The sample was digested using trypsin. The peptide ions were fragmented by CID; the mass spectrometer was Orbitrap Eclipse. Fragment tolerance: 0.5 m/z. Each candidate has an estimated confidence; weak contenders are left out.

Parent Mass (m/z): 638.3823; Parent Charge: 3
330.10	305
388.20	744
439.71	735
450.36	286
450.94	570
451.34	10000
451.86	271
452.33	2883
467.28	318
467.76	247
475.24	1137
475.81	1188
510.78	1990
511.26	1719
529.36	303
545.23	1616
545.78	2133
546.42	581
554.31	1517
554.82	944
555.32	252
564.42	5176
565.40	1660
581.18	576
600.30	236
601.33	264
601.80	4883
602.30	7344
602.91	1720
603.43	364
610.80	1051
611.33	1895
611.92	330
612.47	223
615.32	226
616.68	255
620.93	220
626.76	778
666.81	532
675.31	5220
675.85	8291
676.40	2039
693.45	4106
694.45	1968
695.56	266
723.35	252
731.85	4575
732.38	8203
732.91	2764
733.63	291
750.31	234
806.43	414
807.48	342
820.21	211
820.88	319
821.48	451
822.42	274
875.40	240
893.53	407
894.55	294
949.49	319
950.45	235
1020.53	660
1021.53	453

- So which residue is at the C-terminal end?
  K, lysine.

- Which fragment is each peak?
  y1 (451.34) | b7^2 (475.24) | b8^2 (510.78) | b9-H2O^2 (545.23) | b9^2 (554.31) | y2 (564.42) | y2 isotope (565.40) | b10-H2O^2 (601.80) | b10^2 (611.33) | b11^2 (675.85) | y3 (693.45) | y3 isotope (694.45) | b12^2 (731.85) | b4 (750.31) | y4 (806.43) | b5 (821.48) | b5 isotope (822.42) | y5 (893.53) | y5 isotope (894.55) | b7 (949.49) | b7 isotope (950.45) | b8 (1020.53) | b8 isotope (1021.53)

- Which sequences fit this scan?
  (tmtpro)-VQAFAGAASLELK(tmtpro)
How sure: 0.99
Runners-up: -

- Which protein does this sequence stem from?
  Putative membrane protein (KY5_5094c, A0A291QES8), residues 97 to 109.

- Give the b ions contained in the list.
  b4, b5, b7, b8, b9, b10, b11 and b12.